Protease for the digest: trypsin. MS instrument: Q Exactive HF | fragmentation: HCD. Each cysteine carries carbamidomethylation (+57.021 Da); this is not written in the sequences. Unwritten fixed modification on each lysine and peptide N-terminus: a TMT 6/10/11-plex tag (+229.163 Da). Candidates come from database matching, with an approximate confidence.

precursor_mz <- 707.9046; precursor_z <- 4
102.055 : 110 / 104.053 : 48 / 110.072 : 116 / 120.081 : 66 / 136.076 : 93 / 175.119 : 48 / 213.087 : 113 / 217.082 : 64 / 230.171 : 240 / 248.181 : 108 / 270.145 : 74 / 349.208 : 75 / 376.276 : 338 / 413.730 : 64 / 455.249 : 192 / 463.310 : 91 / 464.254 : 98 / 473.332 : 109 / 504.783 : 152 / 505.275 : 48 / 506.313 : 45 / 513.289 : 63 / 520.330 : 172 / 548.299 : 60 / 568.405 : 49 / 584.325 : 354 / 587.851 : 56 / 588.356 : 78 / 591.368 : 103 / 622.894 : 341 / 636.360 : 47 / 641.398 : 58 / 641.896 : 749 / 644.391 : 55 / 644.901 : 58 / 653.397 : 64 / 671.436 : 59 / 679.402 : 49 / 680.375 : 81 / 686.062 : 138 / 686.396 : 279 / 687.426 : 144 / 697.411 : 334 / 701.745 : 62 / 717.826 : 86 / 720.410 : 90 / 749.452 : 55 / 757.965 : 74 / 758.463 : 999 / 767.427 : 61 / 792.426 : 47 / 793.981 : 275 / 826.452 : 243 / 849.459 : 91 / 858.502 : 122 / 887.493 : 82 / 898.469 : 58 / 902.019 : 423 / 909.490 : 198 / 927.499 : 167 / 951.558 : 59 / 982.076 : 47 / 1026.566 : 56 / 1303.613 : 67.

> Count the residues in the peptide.
The peptide is 21 residues long.

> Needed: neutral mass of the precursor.
Multiplying (m/z − 1.00728) by 4 gives a neutral mass of 2827.589 Da.

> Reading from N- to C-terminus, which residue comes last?
Lysine, symbol K.

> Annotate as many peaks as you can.
376.28 y1+ | 463.31 y2+ | 520.33 y3+ | 591.37 y4+ | 720.41 y5+ | 849.46 y6+ | 653.40 y8++ | 758.46 y10++ | 793.98 y11++ | 858.50 y12++ | 902.02 y13++ | 951.56 y14++ | 636.36 y20++++ | 513.29 b3+ | 584.33 b4+ | 697.41 b5+ | 826.45 b6+ | 927.50 b7+ | 1026.57 b8+ | 644.39 y8-H2O++ | 749.45 y10-H2O++ | 679.40 b5-H2O+ | 909.49 b7-H2O+ | 217.08 SE internal | 568.41 PLK internal | 102.06 Imm-E | 230.17 cleaved tag

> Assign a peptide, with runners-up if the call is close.
* GPEAIETVSEAPLKVEEAGSK (prob. 99%)